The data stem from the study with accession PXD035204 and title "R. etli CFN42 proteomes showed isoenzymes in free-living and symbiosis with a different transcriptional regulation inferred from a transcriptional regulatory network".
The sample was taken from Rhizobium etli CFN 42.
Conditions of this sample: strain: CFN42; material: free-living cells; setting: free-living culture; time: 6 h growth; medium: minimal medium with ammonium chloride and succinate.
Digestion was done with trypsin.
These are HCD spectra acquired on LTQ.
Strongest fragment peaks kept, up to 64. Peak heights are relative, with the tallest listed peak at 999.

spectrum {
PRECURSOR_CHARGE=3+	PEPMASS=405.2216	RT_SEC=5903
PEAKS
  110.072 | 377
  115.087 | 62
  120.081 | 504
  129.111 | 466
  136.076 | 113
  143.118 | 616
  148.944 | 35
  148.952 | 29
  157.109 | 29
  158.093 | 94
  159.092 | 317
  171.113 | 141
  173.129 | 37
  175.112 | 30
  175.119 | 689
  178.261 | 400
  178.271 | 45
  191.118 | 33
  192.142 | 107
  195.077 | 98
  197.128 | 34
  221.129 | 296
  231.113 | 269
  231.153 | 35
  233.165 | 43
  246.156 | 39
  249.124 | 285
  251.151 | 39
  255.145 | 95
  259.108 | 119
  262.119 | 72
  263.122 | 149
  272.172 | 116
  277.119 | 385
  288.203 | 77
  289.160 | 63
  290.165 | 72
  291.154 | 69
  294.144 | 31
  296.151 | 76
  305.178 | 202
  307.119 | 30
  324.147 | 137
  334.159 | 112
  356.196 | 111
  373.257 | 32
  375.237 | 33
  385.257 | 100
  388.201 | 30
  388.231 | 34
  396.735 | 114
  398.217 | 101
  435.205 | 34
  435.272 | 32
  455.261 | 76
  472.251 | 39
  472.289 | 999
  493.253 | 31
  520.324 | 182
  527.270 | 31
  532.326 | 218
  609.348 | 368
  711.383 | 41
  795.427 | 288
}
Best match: AVTFWHPSIR
Estimated confidence: 99%
PTMs: none
Matched intensity: 60%
Bonds covered: 7 of 9
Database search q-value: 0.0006
Observed mass: 1212.643 Da
Identified fragments:
imm(H)	110.072
imm(F)	120.081
a2	143.118
y1-H2O	157.109
y1-NH3	158.093
imm(W)	159.092
b2	171.113
y1	175.119
int(TF-CO)	221.129
int(TF-H2O)	231.113
int(TF)	249.124
y2	288.203
int(WH-CO)	296.151
y5++	305.178
int(WH)	324.147
y3	375.237
y6++	398.217
int(TFW)	435.205
y4-NH3	455.261
y4	472.289
y5	609.348
y6	795.427